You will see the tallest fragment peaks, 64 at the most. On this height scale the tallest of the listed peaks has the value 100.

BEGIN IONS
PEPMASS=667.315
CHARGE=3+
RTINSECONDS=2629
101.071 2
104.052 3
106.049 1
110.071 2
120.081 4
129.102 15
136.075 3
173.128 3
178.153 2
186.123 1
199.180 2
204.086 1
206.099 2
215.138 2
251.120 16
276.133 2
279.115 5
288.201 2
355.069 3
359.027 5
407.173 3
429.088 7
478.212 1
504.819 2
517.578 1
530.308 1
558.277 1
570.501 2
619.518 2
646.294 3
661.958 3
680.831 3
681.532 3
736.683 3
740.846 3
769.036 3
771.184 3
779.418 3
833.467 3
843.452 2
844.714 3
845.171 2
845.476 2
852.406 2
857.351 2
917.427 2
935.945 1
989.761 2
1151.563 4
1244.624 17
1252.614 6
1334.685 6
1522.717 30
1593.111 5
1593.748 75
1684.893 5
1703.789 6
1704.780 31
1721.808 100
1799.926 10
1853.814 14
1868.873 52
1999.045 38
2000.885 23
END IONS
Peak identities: [(101.07, "Imm-Q"), (104.05, "Imm-M"), (110.07, "Imm-H"), (120.08, "Imm-F"), (136.08, "Imm-Y"), (251.12, "a2"), (276.13, "int(FQ)"), (279.12, "b2"), (407.17, "b3"), (478.21, "b4"), (852.41, "y14-H2O²⁺"), (1244.62, "y10"), (1522.72, "y12"), (1593.75, "y13"), (1703.79, "y14-H2O"), (1704.78, "y14-NH3"), (1721.81, "y14"), (1868.87, "y15")]
Peptide: MFQAYDFRQHYRPSPG
Certainty: 0.90
Modified residues: none; Elemental formula: C91H126N26O24S; Calculated monoisotopic mass: 1998.9159 Da; Intensity explained: 63%; Bonds covered: 5 of 15

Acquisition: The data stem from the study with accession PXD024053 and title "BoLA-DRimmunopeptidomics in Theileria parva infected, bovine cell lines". The sample was prepared from Bos taurus. Cell lysis, BoLA-I depletion then BoLA-DR immunoaffinity capture (ILA-21), acid elution, RP-HPLC fractionation with odd/even pooling; nanoLC-MS/MS on PepMap C18, HCD top20 on Orbitrap Fusion Lumos or Q Exactive HF-X. The spectra come from peptides that were not subjected to protease digestion.